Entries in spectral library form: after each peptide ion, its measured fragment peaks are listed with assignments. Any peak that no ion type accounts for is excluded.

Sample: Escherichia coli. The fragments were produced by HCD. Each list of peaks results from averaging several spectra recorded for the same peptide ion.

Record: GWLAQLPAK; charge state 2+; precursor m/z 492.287
70.066   0.57 (immonium P)
84.046   0.08 (immonium Q-NH3)
84.082   0.21 (immonium K-NH3)
86.098   1.00 (immonium L/I)
101.072   0.10 (immonium Q)
129.103   0.27 (y1-H2O+)
130.087   0.09 (y1-NH3+)
147.114   0.19 (y1+)
157.135   0.04 (internal LA-CO)
159.093   0.07 (immonium W)
169.098   0.03 (internal PA)
183.150   0.08 (internal LP-CO)
185.129   0.04 (internal LA)
200.105   0.05 (internal AQ)
200.140   0.04 (y2-H2O+)
201.125   0.12 (y2-NH3+)
211.145   0.06 (internal LP)
216.115   0.39 (a2+)
218.152   0.04 (y2+)
244.109   0.59 (b2+)
297.194   0.03 (y3-H2O+)
315.205   0.49 (y3+)
357.194   0.04 (b3+)
428.290   0.09 (y4+)
556.351   0.04 (y5+)
627.387   0.23 (y6+)
740.471   0.22 (y7+)
ID confidence: high, 99%

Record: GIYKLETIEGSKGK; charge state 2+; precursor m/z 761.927
129.103   1.00 (y1-H2O+)
136.077   0.59 (immonium Y)
143.119   0.21 (a2+)
147.114   0.06 (y1+)
171.114   0.11 (b2+)
186.125   0.03 (y2-H2O+)
204.136   0.23 (y2+)
216.136   0.04 (internal SK)
292.168   0.55 (internal YK)
332.231   0.10 (y3+)
334.179   0.13 (b3+)
402.200   0.03 (internal EGSK)
419.264   0.05 (y4+)
444.265   0.03 (b4-H2O+)
462.274   0.06 (b4+)
476.286   0.22 (y5+)
547.364   0.05 (a5+)
557.350   0.11 (b5-H2O+)
575.360   0.26 (b5+)
586.340   0.04 (y11-H2O++)
587.320   0.05 (y6-H2O+)
595.347   0.28 (y11++)
605.329   0.18 (y6+)
667.873   0.05 (y12-H2O++)
676.879   0.39 (y12++)
688.876   0.05 (b13++)
704.402   0.13 (b6+)
718.414   0.12 (y7+)
752.927   0.19 (precursor-H2O++)
805.451   0.05 (b7+)
819.462   0.29 (y8+)
900.523   0.04 (b8-H2O+)
918.535   0.05 (b8+)
930.494   0.09 (y9-H2O+)
948.505   0.58 (y9+)
1043.580   0.07 (y10-H2O+)
1047.582   0.05 (b9+)
1061.590   0.78 (y10+)
1189.687   0.20 (y11+)
1191.638   0.05 (b11+)
1319.731   0.04 (b12+)
1352.751   0.10 (y12+)
ID confidence: high, 99%

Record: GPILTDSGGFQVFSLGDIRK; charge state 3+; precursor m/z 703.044
147.113   0.06 (y1+)
155.082   1.00 (b2+)
171.113   0.11 (internal LG)
183.150   0.20 (internal PI-CO)
187.144   0.09 (internal LT-CO)
201.124   0.06 (internal SL)
205.097   0.05 (internal GF)
211.144   0.09 (internal PI)
215.139   0.16 (internal LT)
217.082   0.05 (internal TD)
228.135   0.05 (internal QV)
240.171   0.33 (a3+)
250.155   0.07 (b3-H2O+)
268.166   0.59 (b3+)
276.134   0.06 (internal FQ)
303.214   0.08 (y2+)
353.255   0.18 (a4+)
381.250   0.12 (b4+)
416.298   0.60 (y3+)
468.269   0.05 (y8++)
482.298   0.05 (b5+)
531.324   0.06 (y4+)
588.348   0.37 (y5+)
701.432   0.21 (y6+)
712.390   0.08 (y13++)
755.905   0.21 (y14++)
788.464   0.56 (y7+)
798.399   0.07 (b9+)
813.418   0.17 (y15++)
854.936   0.05 (y16-H2O++)
855.434   0.06 (y16-NH3++)
863.942   0.37 (y16++)
911.476   0.05 (y17-H2O++)
920.485   0.27 (y17++)
935.531   0.83 (y8+)
977.025   0.06 (y18++)
1034.600   0.39 (y9+)
1073.526   0.07 (b11+)
1145.632   0.06 (y10-NH3+)
1162.659   0.22 (y10+)
1309.727   0.06 (y11+)
1366.748   0.06 (y12+)
1423.769   0.06 (y13+)
ID confidence: high, 99%